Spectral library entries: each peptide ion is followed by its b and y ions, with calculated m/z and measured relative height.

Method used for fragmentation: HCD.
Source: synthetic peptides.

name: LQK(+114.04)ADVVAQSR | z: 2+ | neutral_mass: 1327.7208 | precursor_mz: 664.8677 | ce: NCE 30
       m/z  intensity Annotation
  175.1190          5         y1
  242.1499         31         b2
  262.1510         10         y2
  390.2096         11         y3
  461.2467         39         y4
  484.2878         42         b3
  544.2964         40     y9(2+)
  555.3250          9         b4
  560.3151         39         y5
  608.3256         19    y10(2+)
  659.3835         26         y6
  670.3519          3         b5
  769.4203          5         b6
  774.4105         58         y7
  845.4476        100         y8
  868.4887          4         b7
  939.5258          2         b8
 1067.5844          2         b9
 1087.5854         82         y9
$$$$

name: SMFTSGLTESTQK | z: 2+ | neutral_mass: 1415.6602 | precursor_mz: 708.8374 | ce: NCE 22
       m/z  intensity Annotation
  147.1128          6         y1
  219.0798         52         b2
  275.1714          5         y2
  366.1482         38         b3
  376.2191          8         y3
  463.2511         20         y4
  467.1959         27         b4
  526.2669          7    y10(2+)
  554.2279          8         b5
  592.2937         19         y5
  599.8011        100    y11(2+)
  611.2494          6         b6
  665.3214          5    y12(2+)
  693.3414         59         y6
  724.3334         12         b7
  806.4254         21         y7
  825.3811          6         b8
  863.4469         70         y8
  950.4789         89         y9
  954.4237          5         b9
 1051.5266         85        y10
 1198.5950         50        y11
$$$$

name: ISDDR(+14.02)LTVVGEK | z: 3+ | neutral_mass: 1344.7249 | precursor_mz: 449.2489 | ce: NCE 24
       m/z  intensity Annotation
  147.1128          1         y1
  201.1234          3         b2
  333.1768          2         y3
  432.2453          1         y4
  458.2847          1     y8(2+)
  515.7982          9     y9(2+)
  573.3117         24    y10(2+)
  616.8277        100    y11(2+)
$$$$

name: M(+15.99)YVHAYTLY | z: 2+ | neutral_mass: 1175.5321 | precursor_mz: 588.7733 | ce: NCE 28
       m/z  intensity Annotation
  182.0812        100         y1
  295.1652         31         y2
  311.1060          4         b2
  391.1705          3     b6(2+)
  410.1744          4         b3
  441.6944         11     b7(2+)
  498.2364          4     b8(2+)
  547.2333         11         b4
  618.2704         21         b5
  781.3338         30         b6
  866.4407          2         y7
  882.3815         78         b7
  995.4655         36         b8
$$$$

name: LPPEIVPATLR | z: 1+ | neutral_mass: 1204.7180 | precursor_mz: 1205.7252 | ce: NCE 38
       m/z  intensity Annotation
  175.1190         42         y1
  211.1441         28         b2
  288.2030          9         y2
  308.1969          6         b3
  389.2507          6         y3
  437.2395        100         b4
  460.2878          3         y4
  550.3235         26         b5
  557.3406         34         y5
  649.3920         21         b6
  656.4090         10         y6
  769.4930         24         y7
  898.5356          3         y8
  995.5884         11         y9
 1092.6411         13        y10
$$$$

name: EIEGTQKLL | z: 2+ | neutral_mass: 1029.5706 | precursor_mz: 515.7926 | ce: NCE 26
       m/z  intensity Annotation
  132.1019         64         y1
  243.1339         50         b2
  245.1860         23         y2
  301.6972          1     y5(2+)
  330.2080          2     y6(2+)
  372.1765          8         b3
  373.2809         30         y3
  393.7032          6     b7(2+)
  394.7292          9     y7(2+)
  429.1980          1         b4
  450.2453          6     b8(2+)
  451.2713          4     y8(2+)
  501.3395         18         y4
  530.2457          3         b5
  602.3872         14         y5
  658.3043          6         b6
  659.4086         72         y6
  786.3992         18         b7
  788.4512        100         y7
  899.4833         23         b8
  901.5353          2         y8
$$$$

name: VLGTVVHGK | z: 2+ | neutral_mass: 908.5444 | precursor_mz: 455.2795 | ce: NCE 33
       m/z  intensity Annotation
  147.1128          6         y1
  204.1343         10         y2
  213.1598         19         b2
  270.1812          3         b3
  320.6925          2     y6(2+)
  341.1932         58         y3
  349.2032          2     y7(2+)
  371.2289          2         b4
  405.7452          6     y8(2+)
  440.2616         19         y4
  539.3300         10         y5
  640.3777         10         y6
  697.3992        100         y7
  810.4832         24         y8
$$$$

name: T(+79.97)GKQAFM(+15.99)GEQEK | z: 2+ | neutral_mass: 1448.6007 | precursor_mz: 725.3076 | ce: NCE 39
       m/z  intensity Annotation
  147.1128         74         y1
  276.1554         51         y2
  404.2140         52         y3
  533.2566         32         y4
  590.2780        100         y5
  606.2899         10    y10(2+)
  634.8006          4    y11(2+)
  737.3134         36         y6
  884.3818         50         y7
  955.4189         55         y8
 1083.4775         46         y9
 1268.5940          4        y11
$$$$

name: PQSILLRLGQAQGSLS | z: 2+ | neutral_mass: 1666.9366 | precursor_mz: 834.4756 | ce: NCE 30
       m/z  intensity Annotation
  219.1339         18         y2
  226.1186        100         b2
  313.1506         55         b3
  426.2347         24         b4
  491.2460         12         y5
  539.3188         16         b5
  553.8376         14    b10(2+)
  562.2831          9         y6
  589.3562         12    b11(2+)
  653.3855         21    b12(2+)
  681.8962         16    b13(2+)
  725.4122         32    b14(2+)
  808.5040         37         b7
  921.5880         18         b8
  978.6095         14         b9
 1016.5483         31        y10
 1106.6681         27        b10
 1129.6324         39        y11
 1177.7052         30        b11
 1242.7164         41        y12
 1305.7638         19        b12
 1355.8005         15        y13
 1362.7852         16        b13
 1442.8325         55        y14
 1449.8173          8        b14
$$$$

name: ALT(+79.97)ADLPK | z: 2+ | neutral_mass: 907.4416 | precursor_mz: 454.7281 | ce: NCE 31
       m/z  intensity Annotation
  147.1128         15         y1
  185.1284         21         b2
  244.1656        100         y2
  272.1605          2     y5(2+)
  357.2496         30         y3
  366.1425          4         b3
  419.2095          4     y7(2+)
  472.2766         16         y4
  543.3137         32         y5
  552.2065          5         b5
  724.3277          6         y6
  837.4117          1         y7
$$$$

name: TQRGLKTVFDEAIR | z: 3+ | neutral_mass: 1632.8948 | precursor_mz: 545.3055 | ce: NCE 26
       m/z  intensity Annotation
  342.7112         20     b6(2+)
  393.2350         60     b7(2+)
  442.7693         60     b8(2+)
  488.2827         40         y4
  556.3202         40         b5
  573.8170         20    b10(2+)
  603.3097         60         y5
  684.4152         60         b6
  750.3781        100         y6
  849.4465         20         y7
$$$$

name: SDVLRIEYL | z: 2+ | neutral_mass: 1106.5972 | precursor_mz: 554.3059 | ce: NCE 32
       m/z  intensity Annotation
  132.1019         28         y1
  203.0663         21         b2
  295.1652         31         y2
  302.1347         12         b3
  407.2269          2     b7(2+)
  415.2187          1         b4
  571.3198         22         b5
  684.4039          8         b6
  693.3930         23         y5
  806.4771         53         y6
  813.4465        100         b7
  905.5455         37         y7
  976.5098         29         b8
 1020.5724          5         y8
$$$$